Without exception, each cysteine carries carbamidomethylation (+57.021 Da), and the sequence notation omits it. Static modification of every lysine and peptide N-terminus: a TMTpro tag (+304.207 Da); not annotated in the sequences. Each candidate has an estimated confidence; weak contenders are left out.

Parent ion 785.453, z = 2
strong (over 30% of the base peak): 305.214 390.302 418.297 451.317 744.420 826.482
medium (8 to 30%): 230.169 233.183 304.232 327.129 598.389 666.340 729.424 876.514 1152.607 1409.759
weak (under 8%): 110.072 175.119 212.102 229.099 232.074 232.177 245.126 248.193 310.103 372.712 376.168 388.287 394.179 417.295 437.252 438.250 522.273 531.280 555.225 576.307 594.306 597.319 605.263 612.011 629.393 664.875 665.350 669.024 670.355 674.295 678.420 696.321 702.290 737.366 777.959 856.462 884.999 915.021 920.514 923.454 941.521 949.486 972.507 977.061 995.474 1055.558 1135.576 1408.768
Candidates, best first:
* LPNDPMFK [firm]
Mods: only the fixed ones
Calculated monoisotopic mass: 1568.8882 Da
Matched intensity: 69%
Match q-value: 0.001
Protein match: Citrate synthase, mitochondrial (CS, O75390)
Position in protein: 368-375
Peaks accounted for: 451.317 = y1 +K | 598.389 = y2 +F | 729.424 = y3 +M | 826.482 = y4 +P | 941.521 = y5 +D | 1055.558 = y6 +N | 1152.607 = y7 +P | 418.297 = b1 +L | 629.393 = b3 +PN | 744.420 = b4 +D | 972.507 = b6 +PM | 1135.576 = y7-NH3 | 390.302 = a1 | 212.102 = internal PN | 229.099 = internal PM | 327.129 = internal PND | 376.168 = internal PMF | 555.225 = internal PNDPM | 702.290 = internal PNDPMF | 305.214 = whole tag

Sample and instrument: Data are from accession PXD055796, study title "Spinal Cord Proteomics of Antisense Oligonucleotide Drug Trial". The biological source of the sample is Homo sapiens. Sample details: run type: fraction series; material: spinal cord tissue; extract: high-pH reversed-phase peptide fraction; fraction: 06. The peptides result from digestion with trypsin. Recorded with HCD fragmentation (instrument: Orbitrap Astral).